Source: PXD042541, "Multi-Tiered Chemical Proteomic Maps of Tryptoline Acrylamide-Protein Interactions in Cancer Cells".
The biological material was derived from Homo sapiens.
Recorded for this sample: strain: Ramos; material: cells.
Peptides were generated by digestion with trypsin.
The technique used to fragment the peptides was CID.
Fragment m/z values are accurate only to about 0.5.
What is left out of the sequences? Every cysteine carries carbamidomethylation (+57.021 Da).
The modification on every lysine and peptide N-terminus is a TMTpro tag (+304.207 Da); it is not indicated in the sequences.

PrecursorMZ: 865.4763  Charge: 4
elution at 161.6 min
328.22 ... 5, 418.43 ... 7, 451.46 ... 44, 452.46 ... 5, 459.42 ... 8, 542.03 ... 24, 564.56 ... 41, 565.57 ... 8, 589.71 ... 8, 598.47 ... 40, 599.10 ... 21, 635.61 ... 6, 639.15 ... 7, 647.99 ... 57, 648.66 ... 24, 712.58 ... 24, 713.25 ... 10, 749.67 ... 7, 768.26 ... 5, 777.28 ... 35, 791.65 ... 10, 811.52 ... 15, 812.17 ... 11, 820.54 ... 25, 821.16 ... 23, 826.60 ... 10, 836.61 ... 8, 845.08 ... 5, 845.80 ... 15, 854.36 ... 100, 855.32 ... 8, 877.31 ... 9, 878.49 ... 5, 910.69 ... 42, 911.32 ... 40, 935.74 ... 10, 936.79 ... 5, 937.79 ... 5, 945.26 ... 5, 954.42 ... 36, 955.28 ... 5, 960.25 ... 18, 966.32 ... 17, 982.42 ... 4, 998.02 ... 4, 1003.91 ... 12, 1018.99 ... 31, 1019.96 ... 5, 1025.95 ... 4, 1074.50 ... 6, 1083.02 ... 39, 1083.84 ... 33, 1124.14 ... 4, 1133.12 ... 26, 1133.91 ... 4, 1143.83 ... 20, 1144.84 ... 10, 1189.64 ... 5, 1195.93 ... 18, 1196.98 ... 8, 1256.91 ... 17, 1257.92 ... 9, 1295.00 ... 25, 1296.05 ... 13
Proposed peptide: LGSTQSGFLVEESLPLSELTETSNALK
Conf.: 99%
Mods: only the fixed ones
Molecular formula: C140[13C]14H254N32[15N]4O52
Error: +2.1 ppm
Backbone bonds with an ion: 18 of 26
Protein match: Cell division cycle-associated protein 2 (CDCA2, Q69YH5)
Ion assignments: 854.36 y13 2+ | 451.46 y1 | 910.69 y14 2+ | 564.56 y2 | 1083.02 b8 or y17 2+ | 954.42 y15 2+ | 777.28 b12 2+ | 1018.99 y16 2+ | 1295.00 b10 | 820.54 b13 2+ | 1195.93 b9 | 1296.05 b10 M+1 | 935.74 b7 | 791.65 b5 | 877.31 b14 2+ | 1196.98 b9 M+1 | 836.61 y5 | 565.57 y2 M+1 | 749.67 y4 | 418.43 b1 | 635.61 y3 | 452.46 y1 M+1 | 945.26 y15-H2O 2+ | 937.79 y6 | 1189.64 y19 2+ | 936.79 b7 M+1 | 982.42 b16 2+ | 1025.95 b17 2+